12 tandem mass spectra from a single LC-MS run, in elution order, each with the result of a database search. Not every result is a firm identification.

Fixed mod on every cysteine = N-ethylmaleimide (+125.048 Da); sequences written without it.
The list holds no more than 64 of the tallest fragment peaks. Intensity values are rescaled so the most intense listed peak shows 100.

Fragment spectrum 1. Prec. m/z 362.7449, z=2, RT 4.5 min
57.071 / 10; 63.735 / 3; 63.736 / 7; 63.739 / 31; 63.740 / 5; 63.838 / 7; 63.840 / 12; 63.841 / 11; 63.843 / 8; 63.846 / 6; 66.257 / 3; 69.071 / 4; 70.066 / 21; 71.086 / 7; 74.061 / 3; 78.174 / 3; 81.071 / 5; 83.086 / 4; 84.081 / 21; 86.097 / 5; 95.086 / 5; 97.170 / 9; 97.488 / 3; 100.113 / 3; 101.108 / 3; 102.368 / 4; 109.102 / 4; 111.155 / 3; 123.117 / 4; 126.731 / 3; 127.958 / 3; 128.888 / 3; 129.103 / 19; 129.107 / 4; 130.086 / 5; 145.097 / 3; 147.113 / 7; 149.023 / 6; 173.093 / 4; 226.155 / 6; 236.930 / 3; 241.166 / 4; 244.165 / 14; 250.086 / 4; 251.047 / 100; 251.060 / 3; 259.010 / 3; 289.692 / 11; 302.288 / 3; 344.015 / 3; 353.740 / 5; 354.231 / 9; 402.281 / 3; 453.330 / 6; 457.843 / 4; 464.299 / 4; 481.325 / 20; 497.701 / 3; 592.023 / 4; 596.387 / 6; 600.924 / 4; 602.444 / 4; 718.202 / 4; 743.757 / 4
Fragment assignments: nothing assigned
Peptide candidates: unassigned

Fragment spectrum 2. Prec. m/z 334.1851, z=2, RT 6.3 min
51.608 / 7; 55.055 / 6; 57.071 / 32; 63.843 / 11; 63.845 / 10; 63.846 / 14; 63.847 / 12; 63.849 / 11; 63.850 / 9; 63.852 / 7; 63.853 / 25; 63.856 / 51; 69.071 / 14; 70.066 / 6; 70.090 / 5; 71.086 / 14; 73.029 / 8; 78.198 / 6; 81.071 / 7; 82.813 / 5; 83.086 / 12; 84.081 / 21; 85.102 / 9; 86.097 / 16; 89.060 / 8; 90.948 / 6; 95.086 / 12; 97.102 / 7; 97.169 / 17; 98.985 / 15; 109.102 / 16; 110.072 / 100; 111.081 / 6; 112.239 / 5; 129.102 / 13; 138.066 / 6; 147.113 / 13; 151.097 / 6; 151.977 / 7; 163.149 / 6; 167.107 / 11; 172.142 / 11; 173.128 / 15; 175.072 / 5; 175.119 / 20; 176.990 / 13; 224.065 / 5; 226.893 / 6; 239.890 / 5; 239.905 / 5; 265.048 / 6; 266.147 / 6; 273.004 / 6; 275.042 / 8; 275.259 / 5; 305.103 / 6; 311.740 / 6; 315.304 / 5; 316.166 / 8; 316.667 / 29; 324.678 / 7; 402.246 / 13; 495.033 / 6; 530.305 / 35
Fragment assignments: nothing assigned
Peptide candidates: not identified

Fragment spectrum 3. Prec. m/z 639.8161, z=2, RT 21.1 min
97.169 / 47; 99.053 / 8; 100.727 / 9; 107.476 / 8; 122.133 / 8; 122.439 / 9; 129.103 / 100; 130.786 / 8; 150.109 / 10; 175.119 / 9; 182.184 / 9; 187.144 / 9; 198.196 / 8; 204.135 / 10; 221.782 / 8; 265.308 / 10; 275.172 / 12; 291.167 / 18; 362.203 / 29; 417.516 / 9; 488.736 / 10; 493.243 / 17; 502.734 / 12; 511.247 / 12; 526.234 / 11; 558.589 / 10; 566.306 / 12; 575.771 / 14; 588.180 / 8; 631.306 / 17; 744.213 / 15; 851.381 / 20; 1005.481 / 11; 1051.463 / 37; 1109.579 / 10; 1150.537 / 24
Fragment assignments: y1-H2O (129.103) | y2 (275.172) | b9²⁺ (502.734) | y9²⁺ (526.234) | y5 (566.306) | y10²⁺ (575.771) | precursor-NH3²⁺ (631.306) | y7 (851.381) | y9 (1051.463) | y10 (1150.537)
Peptide candidates: {"KVAEGCPGHQK": "fairly high"}

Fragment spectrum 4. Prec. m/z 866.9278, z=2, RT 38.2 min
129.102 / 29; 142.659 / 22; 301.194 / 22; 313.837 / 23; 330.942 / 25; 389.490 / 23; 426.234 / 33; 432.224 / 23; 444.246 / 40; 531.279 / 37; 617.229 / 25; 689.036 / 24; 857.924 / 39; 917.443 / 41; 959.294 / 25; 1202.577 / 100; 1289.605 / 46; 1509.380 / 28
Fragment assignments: b4-H2O (426.234) | b4 (444.246) | b5 (531.279) | precursor-H2O²⁺ (857.924) | y9 (917.443) | y12 (1202.577) | y13 (1289.605)
Peptide candidates: {"SDKLSPTSPSGNTQGTR": "low"}

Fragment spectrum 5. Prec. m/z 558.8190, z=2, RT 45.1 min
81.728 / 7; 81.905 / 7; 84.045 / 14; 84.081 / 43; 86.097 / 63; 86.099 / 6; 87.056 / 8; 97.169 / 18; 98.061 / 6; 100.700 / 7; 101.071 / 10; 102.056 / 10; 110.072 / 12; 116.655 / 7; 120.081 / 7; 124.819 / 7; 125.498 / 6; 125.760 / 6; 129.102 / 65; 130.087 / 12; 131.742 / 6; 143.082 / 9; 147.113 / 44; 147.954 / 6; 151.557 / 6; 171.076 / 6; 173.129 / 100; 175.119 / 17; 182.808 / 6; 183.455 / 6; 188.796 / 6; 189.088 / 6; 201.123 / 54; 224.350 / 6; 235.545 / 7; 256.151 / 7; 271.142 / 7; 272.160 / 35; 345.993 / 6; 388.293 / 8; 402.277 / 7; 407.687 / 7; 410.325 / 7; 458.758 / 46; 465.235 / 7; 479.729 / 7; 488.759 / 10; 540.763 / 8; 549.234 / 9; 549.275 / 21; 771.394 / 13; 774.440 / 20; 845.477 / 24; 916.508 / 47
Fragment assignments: immonium E-H2O (84.045) | immonium K-NH3 (84.081) | immonium L/I (86.097) | immonium Q (101.071) | immonium E (102.056) | y1-H2O (129.102) | y1-NH3 (130.087) | int AA (143.082) | y1 (147.113) | a2 (173.129) | b2 (201.123) | int AAQ (271.142) | b3 (272.160) | y3 (388.293) | y8²⁺ (458.758) | y6 (774.440) | y7 (845.477) | y8 (916.508)
Peptide candidates: {"SLAAQEEKIK": "low"}

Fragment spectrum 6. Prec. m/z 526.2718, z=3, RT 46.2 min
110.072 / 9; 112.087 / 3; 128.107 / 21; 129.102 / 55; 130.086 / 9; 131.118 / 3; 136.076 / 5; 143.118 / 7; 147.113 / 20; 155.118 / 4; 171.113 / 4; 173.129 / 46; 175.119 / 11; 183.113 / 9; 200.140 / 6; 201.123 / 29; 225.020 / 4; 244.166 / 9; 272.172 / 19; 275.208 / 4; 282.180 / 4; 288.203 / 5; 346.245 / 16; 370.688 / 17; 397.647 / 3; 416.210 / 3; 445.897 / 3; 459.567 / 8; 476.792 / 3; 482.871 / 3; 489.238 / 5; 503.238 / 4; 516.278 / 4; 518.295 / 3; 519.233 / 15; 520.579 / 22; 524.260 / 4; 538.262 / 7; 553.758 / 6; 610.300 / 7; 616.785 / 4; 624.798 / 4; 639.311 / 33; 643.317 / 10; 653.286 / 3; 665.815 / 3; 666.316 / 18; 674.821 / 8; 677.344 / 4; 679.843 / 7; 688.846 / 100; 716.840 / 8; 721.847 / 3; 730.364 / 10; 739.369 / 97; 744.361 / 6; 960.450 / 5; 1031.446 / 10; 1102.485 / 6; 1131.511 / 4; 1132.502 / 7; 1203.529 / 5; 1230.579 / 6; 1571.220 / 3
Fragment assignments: nothing assigned
Peptide candidates: no confident match

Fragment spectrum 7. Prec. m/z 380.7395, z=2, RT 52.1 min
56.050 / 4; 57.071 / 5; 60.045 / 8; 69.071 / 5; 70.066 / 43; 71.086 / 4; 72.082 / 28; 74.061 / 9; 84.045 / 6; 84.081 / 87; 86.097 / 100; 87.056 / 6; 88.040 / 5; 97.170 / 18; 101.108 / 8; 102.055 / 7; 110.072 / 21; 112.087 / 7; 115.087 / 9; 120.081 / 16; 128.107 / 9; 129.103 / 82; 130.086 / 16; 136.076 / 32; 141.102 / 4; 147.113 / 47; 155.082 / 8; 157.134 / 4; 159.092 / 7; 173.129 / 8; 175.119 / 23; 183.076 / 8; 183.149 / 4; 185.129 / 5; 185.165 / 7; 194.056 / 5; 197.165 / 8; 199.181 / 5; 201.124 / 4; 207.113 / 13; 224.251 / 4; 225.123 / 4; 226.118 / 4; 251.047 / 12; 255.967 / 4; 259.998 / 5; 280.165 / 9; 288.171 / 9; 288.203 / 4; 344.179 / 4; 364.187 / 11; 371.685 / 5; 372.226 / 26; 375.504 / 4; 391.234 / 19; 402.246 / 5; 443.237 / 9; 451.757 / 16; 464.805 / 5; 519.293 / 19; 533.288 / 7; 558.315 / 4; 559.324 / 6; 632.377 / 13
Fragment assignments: immonium P (70.066) | immonium K-NH3 (84.081) | immonium L/I (86.097) | a1 (101.108) | immonium F (120.081) | y1-H2O (129.103) | y1-NH3 (130.086) | y1 (147.113) | int GAP (226.118) | precursor-NH3²⁺ (372.226) | y3 (391.234) | y5 (519.293) | y6 (632.377)
Peptide candidates: {"KLGAPFK": "low"}

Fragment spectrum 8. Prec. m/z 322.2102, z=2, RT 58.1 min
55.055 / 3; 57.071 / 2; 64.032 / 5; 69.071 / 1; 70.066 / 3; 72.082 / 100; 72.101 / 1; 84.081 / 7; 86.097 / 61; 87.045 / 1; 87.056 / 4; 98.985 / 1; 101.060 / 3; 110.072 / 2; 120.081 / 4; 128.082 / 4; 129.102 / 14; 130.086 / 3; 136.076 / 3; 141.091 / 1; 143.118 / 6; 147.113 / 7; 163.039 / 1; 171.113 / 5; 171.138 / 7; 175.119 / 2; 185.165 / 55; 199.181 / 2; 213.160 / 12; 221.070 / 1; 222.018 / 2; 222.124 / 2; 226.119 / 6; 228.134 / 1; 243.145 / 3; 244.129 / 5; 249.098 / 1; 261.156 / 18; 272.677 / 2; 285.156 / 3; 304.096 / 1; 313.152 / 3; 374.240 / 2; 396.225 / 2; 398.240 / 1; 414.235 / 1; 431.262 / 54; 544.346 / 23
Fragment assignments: immonium V (72.082) | immonium K-NH3 (84.081) | immonium L/I (86.097) | y1-H2O (129.102) | y1-NH3 (130.086) | int LG-CO (143.118) | y1 (147.113) | int LG (171.113) | a2 (185.165) | b2 (213.160) | int GLG (228.134) | y3-H2O (243.145) | y3-NH3 (244.129) | y3 (261.156) | y6²⁺ (272.677) | int GLGG (285.156) | y4 (374.240) | y5-NH3 (414.235) | y5 (431.262) | y6 (544.346)
Peptide candidates: {"VLGLGGK": "fairly high"}

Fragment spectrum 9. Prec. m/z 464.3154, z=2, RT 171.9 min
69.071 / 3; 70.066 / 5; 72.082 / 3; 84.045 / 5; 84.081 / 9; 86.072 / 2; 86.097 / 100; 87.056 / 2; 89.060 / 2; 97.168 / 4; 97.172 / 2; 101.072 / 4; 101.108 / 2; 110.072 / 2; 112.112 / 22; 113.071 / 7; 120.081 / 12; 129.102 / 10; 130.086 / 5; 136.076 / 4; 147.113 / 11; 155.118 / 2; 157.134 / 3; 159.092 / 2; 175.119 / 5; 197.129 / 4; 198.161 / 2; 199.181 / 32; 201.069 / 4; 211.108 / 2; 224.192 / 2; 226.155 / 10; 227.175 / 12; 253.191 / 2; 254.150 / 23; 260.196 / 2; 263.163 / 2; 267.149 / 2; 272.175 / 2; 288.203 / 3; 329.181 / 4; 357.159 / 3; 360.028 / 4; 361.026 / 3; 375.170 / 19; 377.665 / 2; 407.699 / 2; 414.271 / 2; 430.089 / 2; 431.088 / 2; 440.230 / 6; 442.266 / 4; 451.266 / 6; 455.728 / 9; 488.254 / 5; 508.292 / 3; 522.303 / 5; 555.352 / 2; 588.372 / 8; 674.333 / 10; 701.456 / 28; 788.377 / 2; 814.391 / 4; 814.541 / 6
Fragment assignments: immonium K-NH3 (84.081) | immonium L/I (86.097) | immonium N (87.056) | immonium K (101.108) | y1-H2O (129.102) | y1-NH3 (130.086) | y1 (147.113) | a2 (199.181) | b2 (227.175) | y2 (260.196) | int ITN (329.181) | int LITN (442.266) | b5 (555.352) | y5 (588.372) | y6 (701.456) | y7 (814.541)
Peptide candidates: {"LLITNLLK": "fairly high"}

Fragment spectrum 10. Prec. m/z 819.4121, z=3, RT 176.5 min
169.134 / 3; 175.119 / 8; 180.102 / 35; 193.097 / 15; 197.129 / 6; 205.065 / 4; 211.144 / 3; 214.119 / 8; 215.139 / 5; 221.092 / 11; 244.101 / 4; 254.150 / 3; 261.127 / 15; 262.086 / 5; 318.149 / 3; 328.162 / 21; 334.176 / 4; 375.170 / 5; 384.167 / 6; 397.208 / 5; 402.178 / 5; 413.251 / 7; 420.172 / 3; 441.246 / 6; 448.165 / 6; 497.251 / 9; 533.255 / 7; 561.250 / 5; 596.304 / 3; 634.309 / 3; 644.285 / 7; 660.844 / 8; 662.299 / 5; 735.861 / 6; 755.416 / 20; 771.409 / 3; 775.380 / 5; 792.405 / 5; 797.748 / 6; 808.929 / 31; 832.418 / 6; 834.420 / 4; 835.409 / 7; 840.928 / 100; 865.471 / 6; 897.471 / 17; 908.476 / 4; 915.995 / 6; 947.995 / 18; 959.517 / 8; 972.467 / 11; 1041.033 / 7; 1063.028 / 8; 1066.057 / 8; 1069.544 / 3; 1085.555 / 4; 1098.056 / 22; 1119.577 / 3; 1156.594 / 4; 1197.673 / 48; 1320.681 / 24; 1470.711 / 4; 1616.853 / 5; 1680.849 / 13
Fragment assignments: nothing assigned
Peptide candidates: no confident match

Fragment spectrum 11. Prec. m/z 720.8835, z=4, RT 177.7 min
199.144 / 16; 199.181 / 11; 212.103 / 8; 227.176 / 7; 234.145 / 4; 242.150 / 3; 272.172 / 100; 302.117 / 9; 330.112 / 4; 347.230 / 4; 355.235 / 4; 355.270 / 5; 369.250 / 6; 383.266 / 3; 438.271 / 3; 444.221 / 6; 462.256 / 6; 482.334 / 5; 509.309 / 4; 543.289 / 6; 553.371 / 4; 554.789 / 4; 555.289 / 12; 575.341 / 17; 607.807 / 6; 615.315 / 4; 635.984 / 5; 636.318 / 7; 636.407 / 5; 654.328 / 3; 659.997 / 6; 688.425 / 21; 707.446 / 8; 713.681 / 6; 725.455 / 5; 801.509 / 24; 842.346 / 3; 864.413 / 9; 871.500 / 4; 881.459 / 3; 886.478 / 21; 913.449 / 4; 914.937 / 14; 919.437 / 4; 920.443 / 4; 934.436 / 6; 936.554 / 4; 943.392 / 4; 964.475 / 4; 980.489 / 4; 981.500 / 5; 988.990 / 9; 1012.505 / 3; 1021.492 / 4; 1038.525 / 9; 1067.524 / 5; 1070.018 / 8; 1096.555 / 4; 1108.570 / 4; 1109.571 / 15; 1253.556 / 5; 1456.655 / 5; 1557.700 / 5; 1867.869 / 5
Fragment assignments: nothing assigned
Peptide candidates: unidentified

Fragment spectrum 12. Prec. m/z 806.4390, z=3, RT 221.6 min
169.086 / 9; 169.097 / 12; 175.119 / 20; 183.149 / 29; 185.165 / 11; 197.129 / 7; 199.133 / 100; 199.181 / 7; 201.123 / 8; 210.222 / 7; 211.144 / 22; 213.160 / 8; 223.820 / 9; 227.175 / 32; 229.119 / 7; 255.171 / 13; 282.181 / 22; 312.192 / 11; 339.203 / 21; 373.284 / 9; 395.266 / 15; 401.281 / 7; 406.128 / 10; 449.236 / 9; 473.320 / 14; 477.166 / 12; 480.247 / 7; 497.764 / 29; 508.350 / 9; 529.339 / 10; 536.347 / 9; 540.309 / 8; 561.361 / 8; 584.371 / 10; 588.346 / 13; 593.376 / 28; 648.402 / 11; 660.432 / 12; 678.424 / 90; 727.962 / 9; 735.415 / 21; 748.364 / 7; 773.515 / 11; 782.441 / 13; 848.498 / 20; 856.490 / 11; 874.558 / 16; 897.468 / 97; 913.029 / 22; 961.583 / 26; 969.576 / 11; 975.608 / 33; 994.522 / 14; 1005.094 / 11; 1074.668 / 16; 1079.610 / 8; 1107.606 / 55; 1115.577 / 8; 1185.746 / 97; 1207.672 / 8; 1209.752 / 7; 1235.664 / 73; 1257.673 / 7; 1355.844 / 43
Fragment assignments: nothing assigned
Peptide candidates: unknown

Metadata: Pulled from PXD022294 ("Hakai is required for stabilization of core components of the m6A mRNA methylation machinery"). The origin of the sample is Drosophila melanogaster. The protease used was trypsin. Instrument = Q Exactive Plus; fragmentation = HCD.